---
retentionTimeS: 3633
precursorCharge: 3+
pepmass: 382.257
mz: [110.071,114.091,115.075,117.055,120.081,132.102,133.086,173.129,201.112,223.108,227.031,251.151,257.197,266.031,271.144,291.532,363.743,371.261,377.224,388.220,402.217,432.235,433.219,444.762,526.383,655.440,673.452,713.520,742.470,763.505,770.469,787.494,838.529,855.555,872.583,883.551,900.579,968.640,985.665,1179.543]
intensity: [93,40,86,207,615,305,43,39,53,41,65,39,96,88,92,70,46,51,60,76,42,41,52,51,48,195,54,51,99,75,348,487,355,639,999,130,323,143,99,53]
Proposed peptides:
  KRLKFNILL (confident)
Mods: none
Intensity explained: 55%
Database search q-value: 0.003
Organism: Homo sapiens
Order taken from the database: K1-K4
Ions assigned:
y1-H2O+	114.091
F immonium	120.081
y1+	132.102
b4+	526.383
b5-H2O+	655.440
b5+	673.452
b6-NH3+	770.469
b6+	787.494
a7+	872.583
b7-NH3+	883.551
b7+	900.579

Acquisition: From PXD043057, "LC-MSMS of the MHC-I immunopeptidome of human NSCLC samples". Species sampled: Homo sapiens. The peptides went into the measurement without being digested by a protease. MS instrument: orbitrap.